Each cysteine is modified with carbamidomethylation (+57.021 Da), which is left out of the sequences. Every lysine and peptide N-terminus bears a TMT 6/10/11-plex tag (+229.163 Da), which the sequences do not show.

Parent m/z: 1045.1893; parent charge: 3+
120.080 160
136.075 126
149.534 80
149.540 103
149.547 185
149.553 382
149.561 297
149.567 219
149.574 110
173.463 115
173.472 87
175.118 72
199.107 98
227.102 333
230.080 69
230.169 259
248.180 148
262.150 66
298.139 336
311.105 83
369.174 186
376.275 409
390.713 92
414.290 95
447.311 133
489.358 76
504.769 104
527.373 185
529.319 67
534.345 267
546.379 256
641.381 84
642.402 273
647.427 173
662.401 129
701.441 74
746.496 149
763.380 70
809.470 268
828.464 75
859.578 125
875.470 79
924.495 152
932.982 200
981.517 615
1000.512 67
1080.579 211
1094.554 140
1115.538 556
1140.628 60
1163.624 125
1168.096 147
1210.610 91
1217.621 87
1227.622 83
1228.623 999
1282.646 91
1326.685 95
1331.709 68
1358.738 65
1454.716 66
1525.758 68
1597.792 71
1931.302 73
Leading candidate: AILN[Deamidated]GEGDDLPEAAFYM[Oxidation]VGDFQSAK 90%
Modifications: deamidation on N4 and oxidation on M17
Calculated monoisotopic mass: 3132.5367 Da
Intensity explained: 60%
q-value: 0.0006
Observed mass: 3132.546 Da
Residues the ladder does not order: A1-I2, G5-E6, G7-D8, P11-E12, A14-Y16
Fragment annotation: 1228.623: b10; 981.517: y7; 1115.538: b9; 376.275: y1; 298.139: int. PEA; 227.102: int. PE; 642.402: b4; 809.470: y5; 534.345: y3; 230.169: intact tag; 1080.579: y8; 369.174: int. PEAA; 527.373: b3; 120.080: immonium F; 924.495: y6; 447.311: y2; 662.401: y4; 136.075: immonium Y; 1163.624: y9-CH4SO; 199.107: int. PE-CO; 1326.685: y10-CH4SO; 414.290: b2; 1210.610: b10-H2O; 311.105: int. YM[Oxidation]; 1227.622: y9; 828.464: b6; 1525.758: b13; 1000.512: b8; 1454.716: b12

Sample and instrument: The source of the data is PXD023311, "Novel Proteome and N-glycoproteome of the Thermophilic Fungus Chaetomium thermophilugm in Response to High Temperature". Organism of origin: Thermochaetoides thermophila. Recorded for this sample: strain: CGMCC 3.17990; material: mycelium; medium: CCM medium; time: 3 days growth; temperature: 30, 50 and 55 °C mixed in one TMT set; fraction: 11. Enzyme: trypsin. Which instrument and fragmentation? Q Exactive Plus and HCD.